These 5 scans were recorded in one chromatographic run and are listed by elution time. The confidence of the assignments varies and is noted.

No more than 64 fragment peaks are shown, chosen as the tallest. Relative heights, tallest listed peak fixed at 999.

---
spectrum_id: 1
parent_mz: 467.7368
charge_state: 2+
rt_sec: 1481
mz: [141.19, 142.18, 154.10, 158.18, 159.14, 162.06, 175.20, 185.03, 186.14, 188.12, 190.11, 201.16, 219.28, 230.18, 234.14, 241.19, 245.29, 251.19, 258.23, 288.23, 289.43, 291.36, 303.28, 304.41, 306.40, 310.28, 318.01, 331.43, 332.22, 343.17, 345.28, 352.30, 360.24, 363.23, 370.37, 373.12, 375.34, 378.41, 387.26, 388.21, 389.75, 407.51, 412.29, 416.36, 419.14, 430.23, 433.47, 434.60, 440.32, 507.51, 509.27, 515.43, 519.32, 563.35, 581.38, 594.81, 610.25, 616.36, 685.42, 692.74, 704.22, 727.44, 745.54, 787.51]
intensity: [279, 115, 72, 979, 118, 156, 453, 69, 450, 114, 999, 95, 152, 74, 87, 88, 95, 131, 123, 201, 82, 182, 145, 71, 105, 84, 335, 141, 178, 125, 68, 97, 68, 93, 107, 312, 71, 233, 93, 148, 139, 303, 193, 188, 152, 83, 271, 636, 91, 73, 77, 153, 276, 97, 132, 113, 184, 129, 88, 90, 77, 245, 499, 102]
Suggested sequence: [Acetyl]-M[Oxidation]ETVQLR
How sure: medium, 75%
Lower-ranked matches: anything else [very low, 25%]
Peak annotations: 175.20 y1, 288.23 y2, 416.36 y3, 515.43 y4, 258.23 y4^2, 616.36 y5, 745.54 y6, 373.12 y6^2, 190.11 b1, 519.32 b4, 158.18 y1-17, 162.06 a1

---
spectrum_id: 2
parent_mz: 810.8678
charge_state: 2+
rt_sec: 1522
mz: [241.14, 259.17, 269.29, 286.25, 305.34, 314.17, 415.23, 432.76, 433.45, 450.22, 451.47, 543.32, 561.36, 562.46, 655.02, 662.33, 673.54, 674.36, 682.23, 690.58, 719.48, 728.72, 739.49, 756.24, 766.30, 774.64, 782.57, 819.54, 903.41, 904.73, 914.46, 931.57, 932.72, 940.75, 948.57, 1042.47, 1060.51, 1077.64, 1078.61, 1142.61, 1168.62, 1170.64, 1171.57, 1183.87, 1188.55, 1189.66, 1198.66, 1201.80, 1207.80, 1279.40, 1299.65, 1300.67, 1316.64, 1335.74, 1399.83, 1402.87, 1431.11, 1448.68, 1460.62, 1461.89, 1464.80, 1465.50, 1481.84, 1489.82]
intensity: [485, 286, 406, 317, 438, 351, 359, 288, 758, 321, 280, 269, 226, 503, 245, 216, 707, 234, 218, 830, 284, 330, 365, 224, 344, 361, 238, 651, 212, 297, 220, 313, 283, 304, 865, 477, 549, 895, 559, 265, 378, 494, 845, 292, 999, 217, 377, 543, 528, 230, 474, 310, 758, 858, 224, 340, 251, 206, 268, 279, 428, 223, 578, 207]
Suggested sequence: not identified

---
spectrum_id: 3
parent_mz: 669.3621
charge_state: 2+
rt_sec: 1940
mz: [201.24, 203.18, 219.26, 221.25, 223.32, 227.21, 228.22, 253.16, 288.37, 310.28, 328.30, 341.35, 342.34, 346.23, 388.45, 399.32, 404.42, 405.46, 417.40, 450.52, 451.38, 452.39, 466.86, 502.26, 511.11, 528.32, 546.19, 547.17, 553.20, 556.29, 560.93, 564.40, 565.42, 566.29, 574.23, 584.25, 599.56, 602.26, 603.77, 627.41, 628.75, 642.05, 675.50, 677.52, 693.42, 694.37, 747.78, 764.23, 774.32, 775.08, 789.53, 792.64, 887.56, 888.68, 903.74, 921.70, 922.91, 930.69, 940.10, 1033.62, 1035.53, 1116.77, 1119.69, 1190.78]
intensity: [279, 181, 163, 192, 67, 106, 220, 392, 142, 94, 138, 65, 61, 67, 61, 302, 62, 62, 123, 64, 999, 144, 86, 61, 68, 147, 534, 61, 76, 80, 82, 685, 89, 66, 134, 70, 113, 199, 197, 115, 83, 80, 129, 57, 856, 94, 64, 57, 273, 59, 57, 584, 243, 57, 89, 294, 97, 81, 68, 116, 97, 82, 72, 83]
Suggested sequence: no reliable match

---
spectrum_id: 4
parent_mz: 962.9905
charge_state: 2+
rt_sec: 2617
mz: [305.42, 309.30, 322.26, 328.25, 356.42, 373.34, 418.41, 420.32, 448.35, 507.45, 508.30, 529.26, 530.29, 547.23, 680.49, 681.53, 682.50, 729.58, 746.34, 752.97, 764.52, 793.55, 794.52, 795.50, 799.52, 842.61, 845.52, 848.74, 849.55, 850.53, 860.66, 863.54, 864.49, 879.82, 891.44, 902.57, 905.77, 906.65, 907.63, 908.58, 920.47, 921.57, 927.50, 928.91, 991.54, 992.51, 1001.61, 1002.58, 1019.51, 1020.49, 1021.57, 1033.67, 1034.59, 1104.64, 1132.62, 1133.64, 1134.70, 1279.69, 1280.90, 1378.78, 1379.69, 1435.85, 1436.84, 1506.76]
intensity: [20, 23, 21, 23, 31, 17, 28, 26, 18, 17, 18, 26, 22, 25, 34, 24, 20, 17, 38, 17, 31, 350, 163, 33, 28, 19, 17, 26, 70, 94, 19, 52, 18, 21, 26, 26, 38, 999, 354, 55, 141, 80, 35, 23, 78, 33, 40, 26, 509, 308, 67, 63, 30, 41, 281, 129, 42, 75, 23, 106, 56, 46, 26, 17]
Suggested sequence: no peptide assigned

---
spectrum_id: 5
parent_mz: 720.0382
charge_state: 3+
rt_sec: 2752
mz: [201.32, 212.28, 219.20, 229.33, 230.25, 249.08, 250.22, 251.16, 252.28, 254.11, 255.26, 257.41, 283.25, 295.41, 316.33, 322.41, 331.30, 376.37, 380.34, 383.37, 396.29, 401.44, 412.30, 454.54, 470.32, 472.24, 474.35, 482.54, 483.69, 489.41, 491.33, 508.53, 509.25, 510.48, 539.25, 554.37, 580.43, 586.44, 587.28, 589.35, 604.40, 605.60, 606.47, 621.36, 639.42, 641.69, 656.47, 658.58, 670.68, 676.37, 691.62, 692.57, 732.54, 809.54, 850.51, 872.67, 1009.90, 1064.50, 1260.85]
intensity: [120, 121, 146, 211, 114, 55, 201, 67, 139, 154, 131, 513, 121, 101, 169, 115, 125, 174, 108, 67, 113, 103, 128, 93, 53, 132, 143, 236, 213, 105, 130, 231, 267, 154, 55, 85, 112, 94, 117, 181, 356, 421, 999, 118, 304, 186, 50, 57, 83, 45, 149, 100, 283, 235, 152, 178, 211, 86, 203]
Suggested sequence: no peptide assigned

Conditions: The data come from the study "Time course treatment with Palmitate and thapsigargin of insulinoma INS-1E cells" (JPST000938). The biological material was derived from Rattus rattus. Sample conditions: material: INS-1E insulinoma cells; strain: INS-1E. Digested with trypsin. MS instrument: LTQ Orbitrap Velos | fragmentation: CID. Fragment masses are of low resolution, good to about 0.5 m/z.